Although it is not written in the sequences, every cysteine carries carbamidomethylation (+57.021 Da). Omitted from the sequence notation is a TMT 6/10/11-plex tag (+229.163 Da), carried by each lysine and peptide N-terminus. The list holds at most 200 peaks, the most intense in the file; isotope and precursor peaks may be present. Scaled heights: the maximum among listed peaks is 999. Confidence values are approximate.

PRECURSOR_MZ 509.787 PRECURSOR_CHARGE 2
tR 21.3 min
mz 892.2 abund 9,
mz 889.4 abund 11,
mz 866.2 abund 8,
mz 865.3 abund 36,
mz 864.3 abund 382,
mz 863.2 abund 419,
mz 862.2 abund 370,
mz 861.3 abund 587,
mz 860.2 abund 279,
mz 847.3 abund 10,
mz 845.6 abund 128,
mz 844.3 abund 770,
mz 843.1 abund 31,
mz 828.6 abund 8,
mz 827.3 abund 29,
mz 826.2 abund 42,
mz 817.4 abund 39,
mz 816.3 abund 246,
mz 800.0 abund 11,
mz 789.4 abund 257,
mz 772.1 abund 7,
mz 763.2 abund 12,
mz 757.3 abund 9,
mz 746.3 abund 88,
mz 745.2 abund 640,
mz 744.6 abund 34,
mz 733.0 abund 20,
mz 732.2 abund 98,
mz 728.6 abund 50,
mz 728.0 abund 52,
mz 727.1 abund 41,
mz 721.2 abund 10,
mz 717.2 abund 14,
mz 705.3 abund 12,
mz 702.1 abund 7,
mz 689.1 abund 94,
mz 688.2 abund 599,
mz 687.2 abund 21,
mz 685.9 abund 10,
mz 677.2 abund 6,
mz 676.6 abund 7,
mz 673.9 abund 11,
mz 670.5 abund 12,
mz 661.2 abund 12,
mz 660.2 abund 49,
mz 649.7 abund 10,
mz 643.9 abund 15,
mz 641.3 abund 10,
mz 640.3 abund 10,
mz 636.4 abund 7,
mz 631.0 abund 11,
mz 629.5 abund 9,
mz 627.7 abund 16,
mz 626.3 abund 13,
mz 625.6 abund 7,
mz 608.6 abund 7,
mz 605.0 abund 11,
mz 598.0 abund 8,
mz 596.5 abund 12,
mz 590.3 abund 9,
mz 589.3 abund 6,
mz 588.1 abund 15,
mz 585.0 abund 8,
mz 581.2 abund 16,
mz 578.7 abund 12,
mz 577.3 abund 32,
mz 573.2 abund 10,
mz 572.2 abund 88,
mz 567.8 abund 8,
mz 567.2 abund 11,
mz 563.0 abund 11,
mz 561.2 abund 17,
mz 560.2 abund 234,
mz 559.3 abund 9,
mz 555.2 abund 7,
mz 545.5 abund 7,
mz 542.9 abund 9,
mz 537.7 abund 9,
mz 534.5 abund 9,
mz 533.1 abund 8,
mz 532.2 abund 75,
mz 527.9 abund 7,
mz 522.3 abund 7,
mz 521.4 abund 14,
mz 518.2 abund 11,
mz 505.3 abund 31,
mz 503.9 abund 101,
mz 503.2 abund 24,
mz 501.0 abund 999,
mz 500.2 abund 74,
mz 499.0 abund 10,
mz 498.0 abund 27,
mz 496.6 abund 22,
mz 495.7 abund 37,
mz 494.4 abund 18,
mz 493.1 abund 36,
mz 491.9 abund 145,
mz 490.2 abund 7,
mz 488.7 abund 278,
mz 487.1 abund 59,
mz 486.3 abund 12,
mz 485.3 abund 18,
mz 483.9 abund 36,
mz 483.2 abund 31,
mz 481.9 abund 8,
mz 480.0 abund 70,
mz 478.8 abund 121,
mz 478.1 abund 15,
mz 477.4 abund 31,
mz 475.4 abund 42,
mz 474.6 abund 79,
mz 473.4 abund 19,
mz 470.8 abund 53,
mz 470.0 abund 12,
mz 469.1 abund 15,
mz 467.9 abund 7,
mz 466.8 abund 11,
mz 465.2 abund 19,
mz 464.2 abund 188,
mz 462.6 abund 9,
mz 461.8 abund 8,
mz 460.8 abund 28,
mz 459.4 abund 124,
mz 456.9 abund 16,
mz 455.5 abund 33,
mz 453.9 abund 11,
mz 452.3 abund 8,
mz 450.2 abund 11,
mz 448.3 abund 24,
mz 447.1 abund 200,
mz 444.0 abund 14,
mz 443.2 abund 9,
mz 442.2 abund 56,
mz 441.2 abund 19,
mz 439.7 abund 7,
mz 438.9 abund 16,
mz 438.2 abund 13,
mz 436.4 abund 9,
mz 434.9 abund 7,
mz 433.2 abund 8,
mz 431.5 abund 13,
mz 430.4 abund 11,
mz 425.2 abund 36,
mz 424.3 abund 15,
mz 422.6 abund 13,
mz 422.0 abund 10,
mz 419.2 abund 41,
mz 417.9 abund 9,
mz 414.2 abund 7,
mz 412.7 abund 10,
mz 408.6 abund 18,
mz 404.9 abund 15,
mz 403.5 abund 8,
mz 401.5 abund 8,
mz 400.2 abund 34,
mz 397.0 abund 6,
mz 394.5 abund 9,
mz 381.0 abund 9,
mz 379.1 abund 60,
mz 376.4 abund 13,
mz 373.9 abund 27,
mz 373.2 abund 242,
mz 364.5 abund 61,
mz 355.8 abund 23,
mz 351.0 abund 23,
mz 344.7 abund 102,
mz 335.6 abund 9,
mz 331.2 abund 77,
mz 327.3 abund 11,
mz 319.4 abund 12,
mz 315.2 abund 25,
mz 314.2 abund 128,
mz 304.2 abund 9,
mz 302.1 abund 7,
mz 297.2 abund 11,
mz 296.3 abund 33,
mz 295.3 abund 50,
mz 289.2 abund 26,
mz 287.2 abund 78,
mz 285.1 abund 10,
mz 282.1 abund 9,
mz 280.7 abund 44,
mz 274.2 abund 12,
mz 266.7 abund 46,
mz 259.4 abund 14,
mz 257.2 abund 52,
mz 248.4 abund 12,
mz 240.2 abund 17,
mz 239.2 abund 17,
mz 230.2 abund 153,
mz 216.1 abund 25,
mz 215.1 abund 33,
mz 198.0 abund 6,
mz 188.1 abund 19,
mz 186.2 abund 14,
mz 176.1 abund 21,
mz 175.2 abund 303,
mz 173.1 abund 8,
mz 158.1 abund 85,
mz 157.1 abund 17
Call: GCLQGVR
Match confidence: very high
Formula: C39[13C]4H76N13[15N]O12S | Calculated monoisotopic mass: 1017.5592 Da | Matched intensity: 42% | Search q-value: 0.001 | Protein: Cadherin EGF LAG seven-pass G-type receptor 2 (Celsr2, Q9R0M0) | Protein positions: 1760-1766 | Species: Mus musculus | Precursor neutral mass: 1017.559 Da
Annotated peaks:
175.2,y1
230.2,y4 2+
287.2,b1
331.2,y3
419.2,a2
447.1,b2
448.3,b2 isotope
501.0,prec-H2O 2+
532.2,a3
560.2,b3
561.2,b3 isotope
572.2,y5
573.2,y5 isotope
660.2,a4
688.2,b4
689.1,b4 isotope
732.2,y6
733.0,y6 isotope
745.2,b5
746.3,b5 isotope
816.3,a6
826.2,b6-H2O
844.3,b6

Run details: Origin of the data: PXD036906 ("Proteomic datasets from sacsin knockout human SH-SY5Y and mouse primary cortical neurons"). This one is from Mus musculus. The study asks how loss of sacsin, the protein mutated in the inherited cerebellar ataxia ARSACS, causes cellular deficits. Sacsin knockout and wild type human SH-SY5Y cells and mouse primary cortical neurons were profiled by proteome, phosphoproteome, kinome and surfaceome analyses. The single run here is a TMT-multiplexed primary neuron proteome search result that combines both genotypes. The digestion used trypsin. Fragmentation was carried out by CID. MS2 resolution: low (0.5 m/z tolerance).